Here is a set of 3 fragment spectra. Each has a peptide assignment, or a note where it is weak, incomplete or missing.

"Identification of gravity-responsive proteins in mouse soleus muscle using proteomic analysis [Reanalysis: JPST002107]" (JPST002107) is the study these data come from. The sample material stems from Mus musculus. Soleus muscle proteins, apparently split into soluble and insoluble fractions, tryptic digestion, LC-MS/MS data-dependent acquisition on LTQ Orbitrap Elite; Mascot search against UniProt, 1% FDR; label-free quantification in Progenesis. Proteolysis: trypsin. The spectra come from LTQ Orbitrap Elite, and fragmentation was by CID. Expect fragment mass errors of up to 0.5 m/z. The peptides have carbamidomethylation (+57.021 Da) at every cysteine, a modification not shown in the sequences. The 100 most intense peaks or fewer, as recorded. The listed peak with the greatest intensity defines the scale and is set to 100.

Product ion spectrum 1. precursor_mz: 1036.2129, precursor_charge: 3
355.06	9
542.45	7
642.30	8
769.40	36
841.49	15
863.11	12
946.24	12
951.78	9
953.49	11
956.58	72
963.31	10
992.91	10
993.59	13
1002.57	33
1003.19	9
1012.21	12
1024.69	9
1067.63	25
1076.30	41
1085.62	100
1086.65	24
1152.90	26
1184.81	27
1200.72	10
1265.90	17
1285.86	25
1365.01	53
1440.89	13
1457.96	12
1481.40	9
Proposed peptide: QIIVEEAKQILVGDIGDTVEDPYTSFVK 90%
Ions assigned:
- 841.49: y(7)
- 956.58: y(8)
- 1085.62: y(9)
- 1184.81: y(10)
- 1285.86: y(11)
- 1457.96: y(13)
- 1152.90: b(10)
- 1265.90: b(11)
- 1365.01: b(12)
- 769.40: b(14)++
- 1076.30: b(20)++
- 1440.89: y(13)-NH3
- 863.11: y(16)-H2O++
- 1002.57: b(19)-H2O++
- 1086.65: y(9) 13C

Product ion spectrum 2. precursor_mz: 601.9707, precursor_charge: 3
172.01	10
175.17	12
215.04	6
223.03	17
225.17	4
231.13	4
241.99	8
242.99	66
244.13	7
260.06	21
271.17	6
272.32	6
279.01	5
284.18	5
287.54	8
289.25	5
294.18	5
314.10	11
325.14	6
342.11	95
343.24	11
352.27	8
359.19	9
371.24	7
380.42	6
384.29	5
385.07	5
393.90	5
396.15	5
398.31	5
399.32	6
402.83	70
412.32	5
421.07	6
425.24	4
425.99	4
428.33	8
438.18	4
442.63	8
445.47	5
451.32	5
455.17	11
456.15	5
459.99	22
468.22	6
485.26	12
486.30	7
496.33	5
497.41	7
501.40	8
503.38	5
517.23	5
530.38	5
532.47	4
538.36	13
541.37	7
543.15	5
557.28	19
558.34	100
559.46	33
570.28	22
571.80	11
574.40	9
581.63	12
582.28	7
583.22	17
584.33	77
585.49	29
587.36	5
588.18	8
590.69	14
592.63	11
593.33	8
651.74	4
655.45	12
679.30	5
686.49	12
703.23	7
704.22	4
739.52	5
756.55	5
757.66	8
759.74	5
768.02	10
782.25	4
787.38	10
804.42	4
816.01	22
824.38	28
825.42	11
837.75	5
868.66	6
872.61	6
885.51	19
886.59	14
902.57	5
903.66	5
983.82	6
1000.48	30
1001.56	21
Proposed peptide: KGRGSAEAEDLFSPPSR 98%
Ions assigned:
- 175.17: y(1)
- 359.19: y(3)
- 459.99: y(8)++
- 342.11: b(3)
- 172.01: b(3)++
- 399.32: b(4)
- 557.28: b(6)
- 686.49: b(7)

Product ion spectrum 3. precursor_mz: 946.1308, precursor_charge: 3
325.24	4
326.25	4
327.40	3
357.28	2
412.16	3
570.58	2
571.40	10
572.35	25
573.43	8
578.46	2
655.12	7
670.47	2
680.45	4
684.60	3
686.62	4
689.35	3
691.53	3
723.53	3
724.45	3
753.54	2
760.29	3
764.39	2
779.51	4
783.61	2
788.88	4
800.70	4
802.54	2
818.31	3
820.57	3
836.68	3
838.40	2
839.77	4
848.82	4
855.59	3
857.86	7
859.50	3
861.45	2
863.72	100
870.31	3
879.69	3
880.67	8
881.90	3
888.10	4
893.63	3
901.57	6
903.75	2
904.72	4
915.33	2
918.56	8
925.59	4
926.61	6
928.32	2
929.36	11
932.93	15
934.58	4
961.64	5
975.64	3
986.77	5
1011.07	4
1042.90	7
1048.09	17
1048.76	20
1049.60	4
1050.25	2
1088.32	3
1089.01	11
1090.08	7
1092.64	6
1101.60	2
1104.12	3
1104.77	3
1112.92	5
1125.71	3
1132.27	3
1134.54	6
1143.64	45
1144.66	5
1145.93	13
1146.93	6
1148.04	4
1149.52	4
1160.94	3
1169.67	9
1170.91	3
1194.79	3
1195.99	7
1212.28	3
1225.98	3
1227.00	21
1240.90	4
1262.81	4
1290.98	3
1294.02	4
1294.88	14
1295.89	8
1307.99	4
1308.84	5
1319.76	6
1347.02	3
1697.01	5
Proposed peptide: not identified